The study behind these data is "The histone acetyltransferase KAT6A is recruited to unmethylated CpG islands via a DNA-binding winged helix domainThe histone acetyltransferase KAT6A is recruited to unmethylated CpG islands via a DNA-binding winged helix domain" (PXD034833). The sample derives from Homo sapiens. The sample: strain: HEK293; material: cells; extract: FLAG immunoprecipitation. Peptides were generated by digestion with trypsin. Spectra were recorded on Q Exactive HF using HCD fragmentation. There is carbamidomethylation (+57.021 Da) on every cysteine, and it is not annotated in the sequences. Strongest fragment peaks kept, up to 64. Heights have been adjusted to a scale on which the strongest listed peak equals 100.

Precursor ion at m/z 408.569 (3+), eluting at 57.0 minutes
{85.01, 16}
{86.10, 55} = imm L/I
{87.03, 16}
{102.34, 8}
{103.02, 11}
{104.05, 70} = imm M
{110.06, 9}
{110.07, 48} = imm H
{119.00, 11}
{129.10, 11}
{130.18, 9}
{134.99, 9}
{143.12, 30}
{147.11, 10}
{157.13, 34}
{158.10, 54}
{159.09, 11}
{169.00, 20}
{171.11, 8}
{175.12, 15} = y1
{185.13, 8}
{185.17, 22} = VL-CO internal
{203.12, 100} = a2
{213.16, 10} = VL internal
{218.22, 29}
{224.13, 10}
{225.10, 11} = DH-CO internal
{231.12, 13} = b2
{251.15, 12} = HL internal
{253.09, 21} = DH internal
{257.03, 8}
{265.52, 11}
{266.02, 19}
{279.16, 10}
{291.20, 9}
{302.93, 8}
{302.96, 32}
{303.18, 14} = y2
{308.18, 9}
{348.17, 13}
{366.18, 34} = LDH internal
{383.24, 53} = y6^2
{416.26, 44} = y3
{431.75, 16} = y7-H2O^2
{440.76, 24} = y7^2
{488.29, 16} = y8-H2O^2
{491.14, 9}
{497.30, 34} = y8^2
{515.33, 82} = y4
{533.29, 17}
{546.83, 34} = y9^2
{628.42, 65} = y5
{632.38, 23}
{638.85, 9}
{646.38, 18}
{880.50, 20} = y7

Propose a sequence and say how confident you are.
* MVLDHLVIQR | 99%

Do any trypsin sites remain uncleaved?
None were missed.

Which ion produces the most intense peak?
Identity of m/z 203.12: a2 - the first 2 residues (MV), charge 1+, minus CO.

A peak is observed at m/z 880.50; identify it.
m/z 880.50 = y7; the last 7 residues (DHLVIQR), charge 1+.

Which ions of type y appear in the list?
y1, y2, y3, y4, y5, y6, y7, y8 and y9.